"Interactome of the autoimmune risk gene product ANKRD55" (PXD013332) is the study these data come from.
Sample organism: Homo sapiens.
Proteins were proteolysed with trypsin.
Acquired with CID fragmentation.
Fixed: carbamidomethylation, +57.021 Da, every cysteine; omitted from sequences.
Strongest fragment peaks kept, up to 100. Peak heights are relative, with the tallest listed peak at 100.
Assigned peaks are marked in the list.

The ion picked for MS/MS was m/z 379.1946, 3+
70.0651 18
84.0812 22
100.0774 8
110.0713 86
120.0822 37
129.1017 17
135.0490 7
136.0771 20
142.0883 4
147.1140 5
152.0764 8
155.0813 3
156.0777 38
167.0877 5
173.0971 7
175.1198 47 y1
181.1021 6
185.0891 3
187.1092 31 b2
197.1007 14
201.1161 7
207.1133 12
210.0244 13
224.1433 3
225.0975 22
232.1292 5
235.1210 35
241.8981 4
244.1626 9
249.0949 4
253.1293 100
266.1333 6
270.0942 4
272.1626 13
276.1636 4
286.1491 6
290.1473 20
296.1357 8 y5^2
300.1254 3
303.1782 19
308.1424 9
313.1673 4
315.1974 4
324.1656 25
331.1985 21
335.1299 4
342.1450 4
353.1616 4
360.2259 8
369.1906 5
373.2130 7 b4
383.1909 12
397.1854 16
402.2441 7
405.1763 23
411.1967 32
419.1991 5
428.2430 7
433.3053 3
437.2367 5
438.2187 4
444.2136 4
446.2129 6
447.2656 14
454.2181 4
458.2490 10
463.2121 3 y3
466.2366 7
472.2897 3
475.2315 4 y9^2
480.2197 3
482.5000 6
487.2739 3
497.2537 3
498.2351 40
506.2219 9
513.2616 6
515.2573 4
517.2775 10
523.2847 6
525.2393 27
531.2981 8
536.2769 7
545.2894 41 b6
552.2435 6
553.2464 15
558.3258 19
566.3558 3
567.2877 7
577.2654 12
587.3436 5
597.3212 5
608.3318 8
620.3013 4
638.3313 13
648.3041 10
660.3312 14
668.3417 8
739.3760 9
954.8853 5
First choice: SVSVTAAGQCR (confidence 0.35); something else (confidence 0.65)